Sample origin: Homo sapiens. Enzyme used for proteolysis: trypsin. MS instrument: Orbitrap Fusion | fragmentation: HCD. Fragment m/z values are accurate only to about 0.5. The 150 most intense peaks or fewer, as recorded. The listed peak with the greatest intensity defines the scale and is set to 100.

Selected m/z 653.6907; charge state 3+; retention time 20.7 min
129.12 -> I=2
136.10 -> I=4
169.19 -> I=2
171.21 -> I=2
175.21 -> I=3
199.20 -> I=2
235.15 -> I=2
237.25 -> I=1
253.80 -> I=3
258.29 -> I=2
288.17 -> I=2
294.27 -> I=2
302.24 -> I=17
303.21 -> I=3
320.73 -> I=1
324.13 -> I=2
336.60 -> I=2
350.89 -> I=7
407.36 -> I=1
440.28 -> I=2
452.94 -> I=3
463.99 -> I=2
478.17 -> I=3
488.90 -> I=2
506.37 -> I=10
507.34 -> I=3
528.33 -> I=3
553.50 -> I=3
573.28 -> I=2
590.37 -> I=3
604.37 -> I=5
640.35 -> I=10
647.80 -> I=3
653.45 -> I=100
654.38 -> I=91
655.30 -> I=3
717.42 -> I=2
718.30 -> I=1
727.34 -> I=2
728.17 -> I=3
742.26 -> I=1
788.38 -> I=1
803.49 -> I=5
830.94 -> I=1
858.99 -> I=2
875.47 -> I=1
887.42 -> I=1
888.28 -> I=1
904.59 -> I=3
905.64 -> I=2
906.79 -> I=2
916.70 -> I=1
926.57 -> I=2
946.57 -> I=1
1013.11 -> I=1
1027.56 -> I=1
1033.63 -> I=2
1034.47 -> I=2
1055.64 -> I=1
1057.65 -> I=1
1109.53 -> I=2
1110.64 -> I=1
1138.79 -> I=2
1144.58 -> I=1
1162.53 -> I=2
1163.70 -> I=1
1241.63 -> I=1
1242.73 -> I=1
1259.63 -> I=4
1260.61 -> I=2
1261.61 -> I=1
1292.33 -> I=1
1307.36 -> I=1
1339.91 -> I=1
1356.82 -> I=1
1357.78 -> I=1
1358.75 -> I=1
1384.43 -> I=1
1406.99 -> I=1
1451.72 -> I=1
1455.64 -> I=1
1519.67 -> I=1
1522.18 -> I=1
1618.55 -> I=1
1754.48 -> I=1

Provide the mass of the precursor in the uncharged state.
With 1.00728 as the proton mass, (m/z − 1.00728) × 3 = 1958.050 Da.

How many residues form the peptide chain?
Number of residues: 16.

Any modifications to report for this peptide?
No.

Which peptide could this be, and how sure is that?
HRLVPPPEETYSLHRK
Match confidence: very high

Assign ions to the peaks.
303.21 [y(2)], 440.28 [y(3)], 553.50 [y(4)], 640.35 [y(5)], 320.73 [y(5)^2], 803.49 [y(6)], 904.59 [y(7)], 1033.63 [y(8)], 1162.53 [y(9)], 1259.63 [y(10)], 1356.82 [y(11)], 727.34 [y(12)^2], 294.27 [b(2)], 407.36 [b(3)], 506.37 [b(4)], 253.80 [b(4)^2], 302.24 [b(5)^2], 350.89 [b(6)^2], 926.57 [b(8)], 463.99 [b(8)^2], 1055.64 [b(9)], 528.33 [b(9)^2], 129.12 [y(1)-H2O], 887.42 [y(7)-NH3], 1144.58 [y(9)-H2O], 1241.63 [y(10)-H2O], 1027.56 [a(9)], 647.80 [p-H2O^3], 136.10 [immonium Y], 507.34 [b(4) 13C], 905.64 [y(7) 13C], 1034.47 [y(8) 13C], 1163.70 [y(9) 13C], 1242.73 [y(10)-H2O 13C], 1260.61 [y(10) 13C], 1357.78 [y(11) 13C]

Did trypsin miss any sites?
The sequence shows 2: after R2 and R15.